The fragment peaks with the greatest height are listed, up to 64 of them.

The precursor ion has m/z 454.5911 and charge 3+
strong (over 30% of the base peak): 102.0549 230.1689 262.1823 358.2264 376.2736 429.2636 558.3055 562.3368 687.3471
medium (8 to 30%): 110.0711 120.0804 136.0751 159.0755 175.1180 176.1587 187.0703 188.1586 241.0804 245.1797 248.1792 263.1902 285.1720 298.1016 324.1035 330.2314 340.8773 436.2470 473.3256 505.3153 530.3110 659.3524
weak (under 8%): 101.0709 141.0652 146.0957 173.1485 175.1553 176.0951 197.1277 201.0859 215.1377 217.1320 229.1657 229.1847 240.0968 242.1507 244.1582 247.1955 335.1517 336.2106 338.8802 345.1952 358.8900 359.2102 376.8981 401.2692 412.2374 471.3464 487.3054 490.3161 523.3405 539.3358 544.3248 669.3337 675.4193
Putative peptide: (+229.16)-QAEEIGEK(+229.16) [0.99]
Modified residues: a TMT 6/10/11-plex tag on the N-terminus and a TMT 6/10/11-plex tag on K8
Formula: C53[13C]8H102N12[15N]2O20
Mass error: -6.5 ppm
Protein: Plectin (Plec, Q9QXS1)
Annotation:
101.07 → imm. Q
102.05 → imm. E
159.08 → GE-CO internal
187.07 → GE internal
201.09 → AE internal
230.17 → intact tag
244.16 → y2-H2O++
330.23 → a1
358.23 → b1
376.27 → y1
401.27 → a2
412.24 → b2-NH3
429.26 → b2
487.31 → y2-H2O
505.32 → y2
530.31 → a3
544.32 → y3-H2O
558.31 → b3
562.34 → y3
659.35 → a4
669.33 → b4-H2O
675.42 → y4
687.35 → b4

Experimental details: Taxonomy: Mus musculus. Sample details: material: CD4+ T cell blasts; extract: streptavidin affinity purification; mixed: p110δ-AviTag vs control pull-down, unstimulated vs TCR-stimulated. For digestion, trypsin was used. Instrument: Q Exactive Plus, HCD.